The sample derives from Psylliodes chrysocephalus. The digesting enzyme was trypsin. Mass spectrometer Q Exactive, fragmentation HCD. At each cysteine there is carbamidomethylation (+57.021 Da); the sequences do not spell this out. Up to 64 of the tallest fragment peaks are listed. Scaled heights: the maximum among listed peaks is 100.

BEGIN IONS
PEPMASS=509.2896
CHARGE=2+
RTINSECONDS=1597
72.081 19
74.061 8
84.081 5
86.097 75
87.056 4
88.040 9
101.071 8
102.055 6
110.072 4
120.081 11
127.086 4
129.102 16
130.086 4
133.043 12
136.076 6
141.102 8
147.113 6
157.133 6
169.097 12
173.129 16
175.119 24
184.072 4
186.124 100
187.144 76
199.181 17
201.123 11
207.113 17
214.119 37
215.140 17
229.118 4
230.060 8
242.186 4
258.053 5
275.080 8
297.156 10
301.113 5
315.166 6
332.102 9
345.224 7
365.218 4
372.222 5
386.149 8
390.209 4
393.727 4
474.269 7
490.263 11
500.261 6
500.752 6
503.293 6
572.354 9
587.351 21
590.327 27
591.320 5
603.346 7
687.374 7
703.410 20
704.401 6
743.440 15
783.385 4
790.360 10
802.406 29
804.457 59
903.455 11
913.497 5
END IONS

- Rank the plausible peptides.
  NVTLSLQSR
Reliability: 99%

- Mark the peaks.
  186.124 (a2) | 187.144 (internal-TL-CO) | 86.097 (immonium L/I) | 804.457 (y7) | 214.119 (b2) | 590.327 (y5) | 175.119 (y1) | 703.410 (y6) | 72.081 (immonium V) | 215.140 (internal-TL) | 173.129 (internal-VT-CO) | 201.123 (internal-VT) | 297.156 (b3-H2O) | 74.061 (immonium T) | 101.071 (immonium Q) | 503.293 (y4) | 315.166 (b3) | 393.727 (y7-H2O++) | 87.056 (a1) | 390.209 (y3)